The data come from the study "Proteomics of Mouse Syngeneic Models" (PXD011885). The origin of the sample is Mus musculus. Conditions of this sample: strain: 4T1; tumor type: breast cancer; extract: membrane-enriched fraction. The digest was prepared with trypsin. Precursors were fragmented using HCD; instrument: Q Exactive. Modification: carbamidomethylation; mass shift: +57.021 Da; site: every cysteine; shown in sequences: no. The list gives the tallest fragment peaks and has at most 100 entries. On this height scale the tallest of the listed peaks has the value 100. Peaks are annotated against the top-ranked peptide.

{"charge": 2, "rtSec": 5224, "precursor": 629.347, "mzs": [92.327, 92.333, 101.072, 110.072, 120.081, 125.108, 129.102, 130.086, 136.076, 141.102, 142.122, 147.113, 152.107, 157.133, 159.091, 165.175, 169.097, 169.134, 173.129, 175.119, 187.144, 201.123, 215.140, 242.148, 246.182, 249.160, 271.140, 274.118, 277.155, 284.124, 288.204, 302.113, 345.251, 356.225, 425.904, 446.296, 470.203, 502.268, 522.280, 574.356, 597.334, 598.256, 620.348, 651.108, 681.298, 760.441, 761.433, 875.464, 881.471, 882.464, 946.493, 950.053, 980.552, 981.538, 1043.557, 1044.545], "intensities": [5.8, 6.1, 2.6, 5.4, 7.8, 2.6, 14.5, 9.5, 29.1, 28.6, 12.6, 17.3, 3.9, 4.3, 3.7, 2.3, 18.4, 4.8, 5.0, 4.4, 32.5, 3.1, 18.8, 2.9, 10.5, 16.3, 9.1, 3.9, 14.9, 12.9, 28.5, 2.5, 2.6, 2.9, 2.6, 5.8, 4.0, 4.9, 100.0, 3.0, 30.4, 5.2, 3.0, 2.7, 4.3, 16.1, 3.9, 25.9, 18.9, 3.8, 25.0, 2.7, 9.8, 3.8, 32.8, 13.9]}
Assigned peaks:
147.113 y_1
246.182 y_2
345.251 y_3
446.296 y_4
574.356 y_5
760.441 y_6
875.464 y_7
946.493 y_8
1043.557 y_9
522.280 y_9^2
215.140 b_2
129.102 y_1-H2O
130.086 y_1-NH3
187.144 a_2
620.348 precursor-H2O^2
141.102 PA-CO internal
169.097 PA internal
173.129 TV-CO internal
201.123 TV internal
274.118 DW-CO internal
284.124 PAD internal
302.113 DW internal
470.203 PADW internal
101.072 imm Q
159.091 imm W
Peptide call: LTPADWQTVVK
Posterior probability: 99%
Elemental formula: C58H92N14O17; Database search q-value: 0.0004; Measured neutral mass: 1256.679 Da; Cleavage: one end was not made by the enzyme